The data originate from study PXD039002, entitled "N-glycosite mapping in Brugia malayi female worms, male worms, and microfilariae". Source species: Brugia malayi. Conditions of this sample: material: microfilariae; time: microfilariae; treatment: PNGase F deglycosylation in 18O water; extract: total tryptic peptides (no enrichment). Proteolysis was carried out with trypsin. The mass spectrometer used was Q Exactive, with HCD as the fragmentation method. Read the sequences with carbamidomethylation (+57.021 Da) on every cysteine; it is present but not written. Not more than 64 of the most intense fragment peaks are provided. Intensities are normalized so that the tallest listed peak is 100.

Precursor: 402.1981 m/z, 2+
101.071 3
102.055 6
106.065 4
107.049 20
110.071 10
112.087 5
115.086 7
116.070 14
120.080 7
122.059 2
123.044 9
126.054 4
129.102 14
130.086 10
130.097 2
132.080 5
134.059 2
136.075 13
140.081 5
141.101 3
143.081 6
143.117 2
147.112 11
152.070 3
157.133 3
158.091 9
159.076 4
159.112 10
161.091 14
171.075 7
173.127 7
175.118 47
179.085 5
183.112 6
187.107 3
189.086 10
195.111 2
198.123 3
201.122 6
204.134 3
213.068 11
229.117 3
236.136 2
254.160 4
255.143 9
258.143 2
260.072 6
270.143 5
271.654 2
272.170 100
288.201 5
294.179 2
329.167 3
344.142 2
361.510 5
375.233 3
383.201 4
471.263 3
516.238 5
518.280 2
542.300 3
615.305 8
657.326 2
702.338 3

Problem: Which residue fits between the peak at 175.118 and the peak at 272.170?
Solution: Between the peaks lies a gap of 97.052, matching proline (P), for which the residue mass is 97.053.

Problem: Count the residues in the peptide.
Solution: The peptide has 7 residues.

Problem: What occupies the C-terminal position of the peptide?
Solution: Arginine, R.

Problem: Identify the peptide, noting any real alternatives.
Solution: {"TSVEDPR": "98%"}

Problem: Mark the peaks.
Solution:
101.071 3 unassigned
102.055 6 imm. E
106.065 4 unassigned
107.049 20 unassigned
110.071 10 unassigned
112.087 5 imm. R-NH3
115.086 7 unassigned
116.070 14 unassigned
120.080 7 unassigned
122.059 2 unassigned
123.044 9 unassigned
126.054 4 unassigned
129.102 14 unassigned
130.086 10 unassigned
130.097 2 unassigned
132.080 5 unassigned
134.059 2 unassigned
136.075 13 unassigned
140.081 5 unassigned
141.101 3 unassigned
143.081 6 unassigned
143.117 2 unassigned
147.112 11 unassigned
152.070 3 unassigned
157.133 3 unassigned
158.091 9 y1-NH3
159.076 4 unassigned
159.112 10 int SV-CO
161.091 14 a2
171.075 7 b2-H2O
173.127 7 unassigned
175.118 47 y1
179.085 5 unassigned
183.112 6 unassigned
187.107 3 int SV
189.086 10 b2
195.111 2 unassigned
198.123 3 unassigned
201.122 6 int VE-CO
204.134 3 unassigned
213.068 11 unassigned
229.117 3 int VE
236.136 2 unassigned
254.160 4 y2-H2O
255.143 9 y2-NH3
258.143 2 unassigned
260.072 6 unassigned
270.143 5 b3-H2O
271.654 2 unassigned
272.170 100 y2
288.201 5 unassigned
294.179 2 unassigned
329.167 3 unassigned
344.142 2 int VED
361.510 5 unassigned
375.233 3 unassigned
383.201 4 unassigned
471.263 3 unassigned
516.238 5 y4
518.280 2 unassigned
542.300 3 unassigned
615.305 8 y5
657.326 2 unassigned
702.338 3 y6

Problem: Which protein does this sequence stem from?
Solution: Dihydrolipoyllysine-residue succinyltransferase component of 2-oxoglutarate dehydrogenase complex, mitochondrial (bma-dlst-1.2, A0A0H5S9A3), residues 448 to 454.